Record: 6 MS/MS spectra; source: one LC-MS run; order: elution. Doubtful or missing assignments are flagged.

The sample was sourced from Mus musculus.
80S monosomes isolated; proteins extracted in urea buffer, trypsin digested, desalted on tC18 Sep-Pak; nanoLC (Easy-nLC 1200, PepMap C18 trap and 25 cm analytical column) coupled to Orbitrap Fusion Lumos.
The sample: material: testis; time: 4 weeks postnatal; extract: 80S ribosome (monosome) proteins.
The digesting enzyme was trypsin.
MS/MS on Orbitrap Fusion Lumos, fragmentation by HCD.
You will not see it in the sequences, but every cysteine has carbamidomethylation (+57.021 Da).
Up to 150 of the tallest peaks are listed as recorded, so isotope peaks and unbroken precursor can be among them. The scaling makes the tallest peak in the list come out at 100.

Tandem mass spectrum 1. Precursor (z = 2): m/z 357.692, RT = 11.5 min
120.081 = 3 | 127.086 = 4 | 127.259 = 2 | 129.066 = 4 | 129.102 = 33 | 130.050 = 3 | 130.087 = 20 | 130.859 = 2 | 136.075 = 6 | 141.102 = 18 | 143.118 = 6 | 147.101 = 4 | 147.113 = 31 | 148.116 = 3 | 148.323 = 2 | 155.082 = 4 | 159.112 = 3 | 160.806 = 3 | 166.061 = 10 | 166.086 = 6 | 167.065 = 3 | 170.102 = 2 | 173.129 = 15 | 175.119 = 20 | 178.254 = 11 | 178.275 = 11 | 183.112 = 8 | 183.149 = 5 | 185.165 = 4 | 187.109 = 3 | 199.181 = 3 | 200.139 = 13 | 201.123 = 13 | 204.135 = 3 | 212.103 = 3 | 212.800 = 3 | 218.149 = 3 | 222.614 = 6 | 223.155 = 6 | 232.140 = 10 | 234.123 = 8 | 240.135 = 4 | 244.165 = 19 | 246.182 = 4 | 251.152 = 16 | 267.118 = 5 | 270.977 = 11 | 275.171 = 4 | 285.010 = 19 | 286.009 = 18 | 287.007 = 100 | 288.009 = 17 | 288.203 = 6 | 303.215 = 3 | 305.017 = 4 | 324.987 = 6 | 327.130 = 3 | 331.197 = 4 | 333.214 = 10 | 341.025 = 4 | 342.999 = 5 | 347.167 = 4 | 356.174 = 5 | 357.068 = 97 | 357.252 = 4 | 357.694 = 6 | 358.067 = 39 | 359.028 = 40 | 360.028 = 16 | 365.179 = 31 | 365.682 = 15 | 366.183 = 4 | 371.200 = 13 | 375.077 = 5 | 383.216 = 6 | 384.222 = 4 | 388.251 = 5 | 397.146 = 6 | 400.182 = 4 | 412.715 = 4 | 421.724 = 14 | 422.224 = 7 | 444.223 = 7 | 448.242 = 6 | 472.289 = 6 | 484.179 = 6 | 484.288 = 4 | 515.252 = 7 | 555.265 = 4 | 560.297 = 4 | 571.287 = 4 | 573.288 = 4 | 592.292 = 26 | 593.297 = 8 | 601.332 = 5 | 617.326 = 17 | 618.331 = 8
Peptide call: PGGDLGAK
Conf.: fairly high, 90%
Alternative assignments: none
PTMs: none
Theoretical neutral mass: 713.3708 Da
Intensity explained: 17%
Bond coverage: 7 of 7
Source protein: Glycylpeptide N-tetradecanoyltransferase 2 (Nmt2, O70311)
Specificity: one end was not made by the enzyme
Ions assigned: 127.086 a2, 129.102 y1-H2O, 130.087 y1-NH3, 147.113 y1, 148.116 y1 13C, 155.082 b2, 200.139 y2-H2O, 201.123 y2-NH3, 212.103 b3, 218.149 y2, 275.171 y3, 327.130 b4, 357.694 parent²⁺, 388.251 y4, 617.326 y7, 618.331 y7 13C

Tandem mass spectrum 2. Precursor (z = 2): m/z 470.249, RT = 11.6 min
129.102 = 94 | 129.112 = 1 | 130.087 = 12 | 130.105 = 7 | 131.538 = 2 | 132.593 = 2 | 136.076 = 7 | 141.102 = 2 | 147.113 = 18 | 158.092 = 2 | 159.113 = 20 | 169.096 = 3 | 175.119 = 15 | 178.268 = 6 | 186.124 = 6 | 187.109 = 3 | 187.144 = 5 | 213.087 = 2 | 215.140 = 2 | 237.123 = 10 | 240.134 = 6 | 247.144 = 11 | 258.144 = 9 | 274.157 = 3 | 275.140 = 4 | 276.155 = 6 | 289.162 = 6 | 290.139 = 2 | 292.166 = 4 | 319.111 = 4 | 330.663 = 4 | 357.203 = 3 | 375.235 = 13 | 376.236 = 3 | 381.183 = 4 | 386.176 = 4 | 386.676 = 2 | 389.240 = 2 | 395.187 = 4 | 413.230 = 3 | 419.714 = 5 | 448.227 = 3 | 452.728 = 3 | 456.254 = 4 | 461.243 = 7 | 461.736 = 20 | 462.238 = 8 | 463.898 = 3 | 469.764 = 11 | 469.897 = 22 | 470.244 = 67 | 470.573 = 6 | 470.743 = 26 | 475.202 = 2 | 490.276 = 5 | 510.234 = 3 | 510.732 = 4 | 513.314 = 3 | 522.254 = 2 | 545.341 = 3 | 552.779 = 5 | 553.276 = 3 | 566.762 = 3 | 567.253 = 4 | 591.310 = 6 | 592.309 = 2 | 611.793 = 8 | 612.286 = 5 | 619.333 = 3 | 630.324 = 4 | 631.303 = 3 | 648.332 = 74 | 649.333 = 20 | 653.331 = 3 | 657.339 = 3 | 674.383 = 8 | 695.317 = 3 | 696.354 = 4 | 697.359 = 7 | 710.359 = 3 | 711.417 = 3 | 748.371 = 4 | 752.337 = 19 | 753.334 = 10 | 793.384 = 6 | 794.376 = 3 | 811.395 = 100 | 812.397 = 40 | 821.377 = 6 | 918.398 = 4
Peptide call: KYGTDLSR
Conf.: fairly high, 90%
Alternative assignments: none
PTMs: none
Theoretical neutral mass: 938.4821 Da
Intensity explained: 40%
Bond coverage: 5 of 7
Ions assigned: 129.112 immonium R, 136.076 immonium Y, 158.092 y1-NH3, 175.119 y1, 237.123 y4-NH3²⁺, 274.157 b2-H2O, 275.140 b2-NH3, 292.166 b2, 375.235 y3, 376.236 y3 13C, 461.243 parent-H2O²⁺, 461.736 parent-NH3²⁺, 462.238 parent-NH3²⁺ 13C, 591.310 y5, 592.309 y5 13C, 630.324 y6-H2O, 631.303 y6-NH3, 648.332 y6, 649.333 y6 13C, 793.384 y7-H2O, 794.376 y7-NH3, 811.395 y7, 812.397 y7 13C

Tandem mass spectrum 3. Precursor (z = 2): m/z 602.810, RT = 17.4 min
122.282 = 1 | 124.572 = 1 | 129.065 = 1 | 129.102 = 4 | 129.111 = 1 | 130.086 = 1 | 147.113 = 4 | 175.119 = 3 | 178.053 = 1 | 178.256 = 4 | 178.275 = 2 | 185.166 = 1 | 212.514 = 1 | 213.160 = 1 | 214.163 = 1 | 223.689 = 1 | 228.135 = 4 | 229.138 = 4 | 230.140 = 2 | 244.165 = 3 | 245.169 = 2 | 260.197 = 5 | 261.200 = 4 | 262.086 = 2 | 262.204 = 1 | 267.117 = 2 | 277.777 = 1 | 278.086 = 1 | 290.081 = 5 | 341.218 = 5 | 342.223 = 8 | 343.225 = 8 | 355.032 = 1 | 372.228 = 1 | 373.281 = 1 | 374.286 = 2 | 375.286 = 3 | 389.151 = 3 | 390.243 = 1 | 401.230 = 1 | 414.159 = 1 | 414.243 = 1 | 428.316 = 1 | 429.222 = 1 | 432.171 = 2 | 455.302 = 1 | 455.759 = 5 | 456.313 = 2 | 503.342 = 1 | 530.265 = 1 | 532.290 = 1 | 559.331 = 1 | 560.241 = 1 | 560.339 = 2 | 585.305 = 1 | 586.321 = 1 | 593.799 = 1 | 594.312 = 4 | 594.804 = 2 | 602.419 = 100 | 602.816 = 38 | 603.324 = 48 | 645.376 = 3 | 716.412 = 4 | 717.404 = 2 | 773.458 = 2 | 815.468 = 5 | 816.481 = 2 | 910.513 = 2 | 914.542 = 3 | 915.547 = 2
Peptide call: CEVVALNDRK selected as M+1
Conf.: high, 99%
Alternative assignments: none
PTMs: only the fixed ones
Theoretical neutral mass: 1202.6078 Da
Intensity explained: 11%
Bond coverage: 6 of 9
Source protein: Junctional adhesion molecule C (Jam3, Q9D8B7)
Ions assigned: 129.102 y1-H2O, 130.086 y1-NH3, 147.113 y1, 262.086 a2, 290.081 b2, 389.151 b3, 532.290 y4, 593.799 parent-NH3²⁺, 645.376 y5, 716.412 y6, 815.468 y7, 914.542 y8, 915.547 y8 13C

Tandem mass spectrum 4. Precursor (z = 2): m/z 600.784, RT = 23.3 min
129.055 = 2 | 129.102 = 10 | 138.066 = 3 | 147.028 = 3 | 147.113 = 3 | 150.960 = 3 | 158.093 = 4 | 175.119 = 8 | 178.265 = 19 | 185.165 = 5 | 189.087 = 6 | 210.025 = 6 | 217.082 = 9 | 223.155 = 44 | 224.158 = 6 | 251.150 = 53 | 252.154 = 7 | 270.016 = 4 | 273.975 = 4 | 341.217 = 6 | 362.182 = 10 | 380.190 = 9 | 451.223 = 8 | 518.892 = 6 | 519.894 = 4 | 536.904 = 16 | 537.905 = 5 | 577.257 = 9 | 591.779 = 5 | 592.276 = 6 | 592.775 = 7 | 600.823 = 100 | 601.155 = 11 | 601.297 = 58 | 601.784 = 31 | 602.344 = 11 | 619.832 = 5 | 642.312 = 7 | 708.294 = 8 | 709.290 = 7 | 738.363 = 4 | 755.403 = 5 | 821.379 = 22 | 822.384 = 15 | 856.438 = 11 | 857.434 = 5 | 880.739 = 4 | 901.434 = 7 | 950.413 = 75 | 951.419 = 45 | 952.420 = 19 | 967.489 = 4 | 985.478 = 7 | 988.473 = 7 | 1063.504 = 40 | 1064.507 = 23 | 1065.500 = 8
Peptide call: HLELMNQCR
Conf.: high, 99%
Alternative assignments: none
PTMs: only the fixed ones
Theoretical neutral mass: 1199.5539 Da
Intensity explained: 51%
Bond coverage: 7 of 8
Source protein: Tripeptidyl-peptidase 2 (Tpp2, Q64514)
Specificity: one end was not made by the enzyme
Ions assigned: 158.093 y1-NH3, 175.119 y1, 223.155 a2, 224.158 a2 13C, 251.150 b2, 252.154 b2 13C, 362.182 b3-H2O, 380.190 b3, 577.257 y4, 591.779 parent-H2O²⁺, 592.276 parent-NH3²⁺, 592.775 parent-NH3²⁺ 13C, 708.294 y5, 738.363 b6, 821.379 y6, 822.384 y6 13C, 950.413 y7, 951.419 y7 13C, 952.420 y7 13C2, 1063.504 y8, 1064.507 y8 13C

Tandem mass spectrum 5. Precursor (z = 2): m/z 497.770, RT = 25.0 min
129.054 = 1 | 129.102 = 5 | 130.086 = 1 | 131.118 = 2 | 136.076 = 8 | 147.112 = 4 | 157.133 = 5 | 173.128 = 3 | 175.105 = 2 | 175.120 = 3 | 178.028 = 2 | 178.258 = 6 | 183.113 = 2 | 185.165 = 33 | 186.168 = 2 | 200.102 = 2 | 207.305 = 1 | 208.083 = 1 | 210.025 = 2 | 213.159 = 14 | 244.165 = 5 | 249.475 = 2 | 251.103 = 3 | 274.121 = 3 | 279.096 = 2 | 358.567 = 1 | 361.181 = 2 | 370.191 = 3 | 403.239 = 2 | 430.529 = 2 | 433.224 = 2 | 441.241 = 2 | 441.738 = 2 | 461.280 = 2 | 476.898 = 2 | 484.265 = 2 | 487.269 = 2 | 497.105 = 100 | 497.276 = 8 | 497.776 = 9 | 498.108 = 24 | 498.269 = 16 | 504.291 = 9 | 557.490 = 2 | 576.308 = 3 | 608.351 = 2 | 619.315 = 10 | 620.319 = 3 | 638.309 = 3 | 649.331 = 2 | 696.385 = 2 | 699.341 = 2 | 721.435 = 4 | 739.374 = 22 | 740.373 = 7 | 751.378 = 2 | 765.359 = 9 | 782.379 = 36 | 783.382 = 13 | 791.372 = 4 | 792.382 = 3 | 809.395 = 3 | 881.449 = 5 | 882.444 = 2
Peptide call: LVYDTK[Carbamyl]GR
Conf.: fairly high, 90%
Alternative assignments: none
PTMs: carbamylation on K6
Theoretical neutral mass: 993.5243 Da
Intensity explained: 35%
Bond coverage: 6 of 7
Source protein: 40S ribosomal protein S4 (Rps4l, Q3V1Z5)
Ions assigned: 136.076 immonium Y, 175.120 y1, 185.165 a2, 186.168 a2 13C, 213.159 b2, 251.103 internal YD-CO, 279.096 internal YD, 403.239 y3, 487.269 y4-NH3, 504.291 y4, 619.315 y5, 620.319 y5 13C, 765.359 y6-NH3, 782.379 y6, 783.382 y6 13C, 881.449 y7

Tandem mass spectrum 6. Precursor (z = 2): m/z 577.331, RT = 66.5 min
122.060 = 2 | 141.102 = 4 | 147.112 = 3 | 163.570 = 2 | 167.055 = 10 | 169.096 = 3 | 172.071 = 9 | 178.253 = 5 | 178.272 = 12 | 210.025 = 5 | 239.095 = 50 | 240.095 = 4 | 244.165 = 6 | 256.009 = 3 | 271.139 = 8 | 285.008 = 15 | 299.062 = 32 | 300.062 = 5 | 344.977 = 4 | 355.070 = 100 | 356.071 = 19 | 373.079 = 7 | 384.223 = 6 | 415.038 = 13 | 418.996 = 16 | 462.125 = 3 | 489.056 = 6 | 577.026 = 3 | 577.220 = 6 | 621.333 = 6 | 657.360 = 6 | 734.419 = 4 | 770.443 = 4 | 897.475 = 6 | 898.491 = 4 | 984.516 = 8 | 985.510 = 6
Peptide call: [Carbamyl]-QVLLGDQIPK
Conf.: low, 40%
Alternative assignments: something unlisted (low, 60%)
Ions assigned: 147.112 y1, 172.071 b1, 244.165 y2, 271.139 b2, 384.223 b3, 657.360 y6, 770.443 y7